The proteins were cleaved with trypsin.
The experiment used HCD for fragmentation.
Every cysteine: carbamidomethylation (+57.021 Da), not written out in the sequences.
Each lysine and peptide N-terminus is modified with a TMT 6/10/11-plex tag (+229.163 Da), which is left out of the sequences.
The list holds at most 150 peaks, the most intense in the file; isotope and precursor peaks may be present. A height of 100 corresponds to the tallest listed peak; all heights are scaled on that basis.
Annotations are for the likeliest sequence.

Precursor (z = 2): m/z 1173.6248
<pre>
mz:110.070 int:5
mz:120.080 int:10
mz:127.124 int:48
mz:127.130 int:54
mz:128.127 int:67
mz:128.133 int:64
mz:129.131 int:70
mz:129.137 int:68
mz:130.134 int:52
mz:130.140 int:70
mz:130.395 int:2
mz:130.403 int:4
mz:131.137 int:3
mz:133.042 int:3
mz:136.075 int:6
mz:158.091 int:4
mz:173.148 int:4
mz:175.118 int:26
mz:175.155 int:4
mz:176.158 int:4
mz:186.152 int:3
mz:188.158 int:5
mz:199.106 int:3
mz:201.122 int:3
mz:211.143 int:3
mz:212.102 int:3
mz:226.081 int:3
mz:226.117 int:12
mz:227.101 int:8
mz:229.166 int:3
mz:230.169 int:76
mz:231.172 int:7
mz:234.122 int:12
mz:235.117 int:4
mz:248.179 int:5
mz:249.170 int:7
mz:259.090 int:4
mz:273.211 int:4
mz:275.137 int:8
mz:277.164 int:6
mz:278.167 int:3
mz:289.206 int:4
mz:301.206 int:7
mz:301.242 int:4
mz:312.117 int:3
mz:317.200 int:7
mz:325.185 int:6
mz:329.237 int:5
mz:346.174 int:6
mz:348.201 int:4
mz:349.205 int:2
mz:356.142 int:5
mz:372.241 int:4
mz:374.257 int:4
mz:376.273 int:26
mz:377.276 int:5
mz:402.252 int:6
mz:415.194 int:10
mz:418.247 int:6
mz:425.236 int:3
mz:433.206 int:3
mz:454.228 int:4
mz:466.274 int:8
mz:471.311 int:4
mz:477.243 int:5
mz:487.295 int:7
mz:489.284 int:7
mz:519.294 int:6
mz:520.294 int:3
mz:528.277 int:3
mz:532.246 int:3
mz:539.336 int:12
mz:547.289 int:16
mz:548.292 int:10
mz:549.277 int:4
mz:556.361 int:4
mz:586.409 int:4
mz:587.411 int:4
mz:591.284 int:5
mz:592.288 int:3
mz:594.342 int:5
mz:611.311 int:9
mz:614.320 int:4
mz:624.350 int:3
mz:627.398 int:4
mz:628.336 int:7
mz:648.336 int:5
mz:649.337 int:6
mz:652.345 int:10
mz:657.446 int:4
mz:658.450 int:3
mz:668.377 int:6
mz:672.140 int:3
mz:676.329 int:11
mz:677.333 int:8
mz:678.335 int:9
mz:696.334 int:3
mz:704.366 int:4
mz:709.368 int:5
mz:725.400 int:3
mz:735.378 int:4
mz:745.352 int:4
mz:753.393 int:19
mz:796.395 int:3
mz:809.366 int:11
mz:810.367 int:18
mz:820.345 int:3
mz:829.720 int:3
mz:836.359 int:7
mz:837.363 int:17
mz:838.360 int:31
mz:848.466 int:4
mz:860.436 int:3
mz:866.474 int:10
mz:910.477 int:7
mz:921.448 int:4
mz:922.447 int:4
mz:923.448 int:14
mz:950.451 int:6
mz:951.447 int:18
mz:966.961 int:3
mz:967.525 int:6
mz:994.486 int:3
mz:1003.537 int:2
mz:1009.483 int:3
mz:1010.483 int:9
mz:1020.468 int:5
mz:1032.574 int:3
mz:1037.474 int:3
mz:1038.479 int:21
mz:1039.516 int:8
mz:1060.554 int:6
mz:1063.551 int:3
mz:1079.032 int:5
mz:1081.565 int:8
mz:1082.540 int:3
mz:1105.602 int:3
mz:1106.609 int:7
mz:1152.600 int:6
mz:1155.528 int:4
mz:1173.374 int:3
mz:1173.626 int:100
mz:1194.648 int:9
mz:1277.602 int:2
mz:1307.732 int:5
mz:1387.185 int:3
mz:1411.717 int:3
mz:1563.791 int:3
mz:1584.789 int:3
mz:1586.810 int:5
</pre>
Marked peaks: 1173.626 [prec(2+)] | 230.169 [cleaved tag] | 129.131 [reporter] | 130.140 [reporter] | 129.137 [reporter] | 128.127 [reporter] | 128.133 [reporter] | 127.130 [reporter] | 130.134 [reporter] | 127.124 [reporter] | 376.273 [y1] | 753.393 [b5] | 539.336 [y2] | 866.474 [b6] | 652.345 [b4] | 1194.648 [b9] | 1039.516 [y6] | 1081.565 [b8] | 489.284 [b3] | 301.206 [b1] | 910.477 [y5] | 231.172 [cleaved tag iso1] | 1152.600 [y7] | 668.377 [y3] | 967.525 [b7] | 136.075 [imm(Y)] | 402.252 [b2] | 377.276 [y1 iso1] | 1307.732 [b10] | 273.211 [a1] | 735.378 [b5-18] | 848.466 [b6-18] | 374.257 [a2] | 624.350 [a4] | 725.400 [a5] | 131.137 [reporter] | 1063.551 [b8-18]
Suggested sequence: ATSYTITNLIENQEYK
ID confidence: firm
Competing matches: none found
Chemical formula: C99[13C]8H170N22[15N]2O34
Theoretical neutral mass: 2345.2520 Da
Mass error: -7.2 ppm
Matched intensity: 57%
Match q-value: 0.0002
Measured neutral mass: 2345.235 Da